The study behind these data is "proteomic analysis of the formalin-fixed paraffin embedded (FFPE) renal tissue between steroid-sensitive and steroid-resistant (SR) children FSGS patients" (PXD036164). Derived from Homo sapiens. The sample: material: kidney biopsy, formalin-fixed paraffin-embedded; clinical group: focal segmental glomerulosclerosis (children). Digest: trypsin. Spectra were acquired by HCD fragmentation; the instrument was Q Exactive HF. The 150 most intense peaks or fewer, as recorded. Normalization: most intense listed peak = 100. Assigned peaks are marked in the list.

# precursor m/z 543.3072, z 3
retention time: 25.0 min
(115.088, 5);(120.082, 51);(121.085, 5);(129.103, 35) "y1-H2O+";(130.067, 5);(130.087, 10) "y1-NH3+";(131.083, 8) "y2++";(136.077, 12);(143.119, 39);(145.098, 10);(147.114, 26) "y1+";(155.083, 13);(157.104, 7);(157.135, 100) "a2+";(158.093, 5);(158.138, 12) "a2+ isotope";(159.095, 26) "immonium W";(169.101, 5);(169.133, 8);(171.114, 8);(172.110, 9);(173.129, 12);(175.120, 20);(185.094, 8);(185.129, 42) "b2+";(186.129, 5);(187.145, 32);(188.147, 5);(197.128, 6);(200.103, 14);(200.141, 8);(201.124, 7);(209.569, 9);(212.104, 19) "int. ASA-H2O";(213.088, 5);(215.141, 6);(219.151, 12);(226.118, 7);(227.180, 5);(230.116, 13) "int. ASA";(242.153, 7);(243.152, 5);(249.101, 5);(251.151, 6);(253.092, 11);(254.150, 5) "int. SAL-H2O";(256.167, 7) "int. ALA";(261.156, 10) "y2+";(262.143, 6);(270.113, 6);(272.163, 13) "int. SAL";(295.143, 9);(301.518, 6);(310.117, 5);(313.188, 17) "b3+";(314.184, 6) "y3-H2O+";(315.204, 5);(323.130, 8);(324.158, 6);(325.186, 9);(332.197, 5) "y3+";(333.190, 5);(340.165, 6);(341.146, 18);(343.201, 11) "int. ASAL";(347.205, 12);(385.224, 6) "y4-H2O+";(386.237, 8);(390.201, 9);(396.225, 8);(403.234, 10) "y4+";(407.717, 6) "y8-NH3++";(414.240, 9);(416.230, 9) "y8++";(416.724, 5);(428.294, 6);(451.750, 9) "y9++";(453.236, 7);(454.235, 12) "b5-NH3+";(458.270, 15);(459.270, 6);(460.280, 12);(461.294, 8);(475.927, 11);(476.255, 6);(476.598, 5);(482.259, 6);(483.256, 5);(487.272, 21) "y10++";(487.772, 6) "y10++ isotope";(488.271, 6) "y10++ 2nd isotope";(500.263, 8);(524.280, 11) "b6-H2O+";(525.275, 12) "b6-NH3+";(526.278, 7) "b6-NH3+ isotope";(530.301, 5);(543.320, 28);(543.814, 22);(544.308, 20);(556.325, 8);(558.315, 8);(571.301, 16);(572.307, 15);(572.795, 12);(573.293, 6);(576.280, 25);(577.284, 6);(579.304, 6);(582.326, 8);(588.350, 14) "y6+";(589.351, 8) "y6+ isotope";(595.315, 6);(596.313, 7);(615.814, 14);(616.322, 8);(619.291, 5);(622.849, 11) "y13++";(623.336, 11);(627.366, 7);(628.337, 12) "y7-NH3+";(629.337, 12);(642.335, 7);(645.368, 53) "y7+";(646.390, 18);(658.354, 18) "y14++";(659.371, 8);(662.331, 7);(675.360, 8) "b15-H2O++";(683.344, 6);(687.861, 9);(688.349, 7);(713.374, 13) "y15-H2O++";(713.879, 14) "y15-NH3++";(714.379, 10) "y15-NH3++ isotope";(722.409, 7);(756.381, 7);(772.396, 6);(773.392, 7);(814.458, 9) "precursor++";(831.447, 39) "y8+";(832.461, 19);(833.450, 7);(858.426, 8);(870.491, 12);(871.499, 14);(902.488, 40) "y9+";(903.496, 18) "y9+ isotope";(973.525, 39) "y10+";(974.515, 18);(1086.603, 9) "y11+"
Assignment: ALQASALAAWGGKAANK
Match probability: 99%
Next best: none in contention
Mods: none
Formula: C72H118N22O21
Explained intensity: 43%
Cleavages seen: 13 of 16
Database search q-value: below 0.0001
Protein match: Fructose-bisphosphate aldolase B (ALDOB, P05062)
Protein's organism: Homo sapiens
Measured neutral mass: 1626.900 Da
Order not shown by the fragments: A1-L2, S5-A6, G12-K13